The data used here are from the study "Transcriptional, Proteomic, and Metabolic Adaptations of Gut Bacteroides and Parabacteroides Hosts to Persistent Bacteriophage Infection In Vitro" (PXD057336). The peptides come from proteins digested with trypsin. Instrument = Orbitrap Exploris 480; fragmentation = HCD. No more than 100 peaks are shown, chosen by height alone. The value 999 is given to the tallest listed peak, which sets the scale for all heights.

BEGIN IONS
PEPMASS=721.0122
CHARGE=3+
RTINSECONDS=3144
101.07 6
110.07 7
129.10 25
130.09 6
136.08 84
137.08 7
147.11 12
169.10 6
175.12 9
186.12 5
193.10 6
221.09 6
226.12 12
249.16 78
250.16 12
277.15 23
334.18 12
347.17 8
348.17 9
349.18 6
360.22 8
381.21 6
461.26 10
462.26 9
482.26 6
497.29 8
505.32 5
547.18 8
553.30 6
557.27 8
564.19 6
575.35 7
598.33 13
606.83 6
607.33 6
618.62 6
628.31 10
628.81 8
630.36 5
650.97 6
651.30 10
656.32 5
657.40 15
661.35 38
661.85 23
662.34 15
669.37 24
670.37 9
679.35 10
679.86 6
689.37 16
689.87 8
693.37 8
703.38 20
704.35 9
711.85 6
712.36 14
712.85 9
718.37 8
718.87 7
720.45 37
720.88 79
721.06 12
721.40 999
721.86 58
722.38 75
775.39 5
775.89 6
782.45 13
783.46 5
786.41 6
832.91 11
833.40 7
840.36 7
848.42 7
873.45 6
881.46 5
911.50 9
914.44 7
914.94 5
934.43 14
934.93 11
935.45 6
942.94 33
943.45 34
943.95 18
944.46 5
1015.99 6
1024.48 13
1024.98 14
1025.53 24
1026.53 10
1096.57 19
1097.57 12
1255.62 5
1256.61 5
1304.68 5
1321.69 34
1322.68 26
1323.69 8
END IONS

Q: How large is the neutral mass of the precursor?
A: Multiplying (m/z − 1.00728) by 3 gives a neutral mass of 2160.015 Da.

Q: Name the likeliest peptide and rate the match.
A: IYGYDNNPQANEIATHNVK (almost certain)

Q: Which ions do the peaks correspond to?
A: 101.07: immonium Q | 110.07: immonium H | 129.10: y1-H2O | 130.09: y1-NH3 | 136.08: immonium Y | 137.08: immonium Y isotope | 147.11: y1 | 193.10: internal YG-CO | 221.09: internal YG | 226.12: internal PQ | 249.16: a2 | 250.16: a2 isotope | 277.15: b2 | 334.18: b3 | 360.22: y3 | 497.29: y4 | 598.33: y5 | 661.35: y12++ | 661.85: y12++ isotope | 669.37: y6 | 670.37: y6 isotope | 718.37: y13++ | 718.87: y13++ isotope | 775.39: y14++ | 775.89: y14++ isotope | 782.45: y7 | 783.46: y7 isotope | 832.91: y15++ | 833.40: y15++ isotope | 840.36: b7 | 911.50: y8 | 914.44: y16++ | 914.94: y16++ isotope | 934.43: y17-NH3++ | 934.93: y17-NH3++ isotope | 942.94: y17++ | 943.45: y17++ isotope | 943.95: y17++ 2nd isotope | 944.46: y17++ 3rd isotope | 1024.48: y18++ | 1024.98: y18++ isotope | 1025.53: y9 | 1026.53: y9 isotope | 1096.57: y10 | 1097.57: y10 isotope | 1321.69: y12 | 1322.68: y12 isotope | 1323.69: y12 2nd isotope